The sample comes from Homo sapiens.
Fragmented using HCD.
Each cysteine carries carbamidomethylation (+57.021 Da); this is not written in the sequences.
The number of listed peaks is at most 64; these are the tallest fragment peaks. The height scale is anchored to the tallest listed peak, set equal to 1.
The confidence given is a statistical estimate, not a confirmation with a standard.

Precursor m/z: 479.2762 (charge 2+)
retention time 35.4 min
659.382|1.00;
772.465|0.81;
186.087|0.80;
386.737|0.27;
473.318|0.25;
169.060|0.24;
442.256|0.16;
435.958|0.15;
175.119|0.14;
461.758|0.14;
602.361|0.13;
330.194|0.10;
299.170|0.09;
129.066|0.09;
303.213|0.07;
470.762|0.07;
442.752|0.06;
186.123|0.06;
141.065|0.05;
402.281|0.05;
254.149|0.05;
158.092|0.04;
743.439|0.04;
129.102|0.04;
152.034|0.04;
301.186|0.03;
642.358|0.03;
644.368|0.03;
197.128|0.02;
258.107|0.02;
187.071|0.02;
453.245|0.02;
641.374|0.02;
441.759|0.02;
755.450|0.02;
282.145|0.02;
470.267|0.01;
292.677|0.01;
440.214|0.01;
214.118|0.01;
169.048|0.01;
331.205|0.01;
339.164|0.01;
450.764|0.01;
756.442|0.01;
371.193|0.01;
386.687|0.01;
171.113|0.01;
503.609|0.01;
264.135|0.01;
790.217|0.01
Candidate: GQLGEAVKR 0.99
PTMs: none; Elemental formula: C40H72N14O13; Calculated mass: 956.5403 Da; Precursor mass error: -2.6 ppm; Explained intensity: 83%; Residues whose order the peaks leave open: none
Assigned peaks: y6 = 659.382; y7 = 772.465; b2 = 186.087; y7^2+ = 386.737; y4 = 473.318; b2-17 = 169.060; y8-17^2+ = 442.256; y1 = 175.119; y5 = 602.361; y6^2+ = 330.194; b3 = 299.170; y2 = 303.213; precursor-17^2+ = 470.762; y3 = 402.281; a2 = 158.092; y6-17 = 642.358; int. GEA = 258.107; int. GE = 187.071; y6-18 = 641.374; y8-18^2+ = 441.759; b3-17 = 282.145; precursor-18^2+ = 470.267; y5-18^2+ = 292.677; b4-17 = 339.164; y8^2+ = 450.764; int. LGEA = 371.193; int. LG = 171.113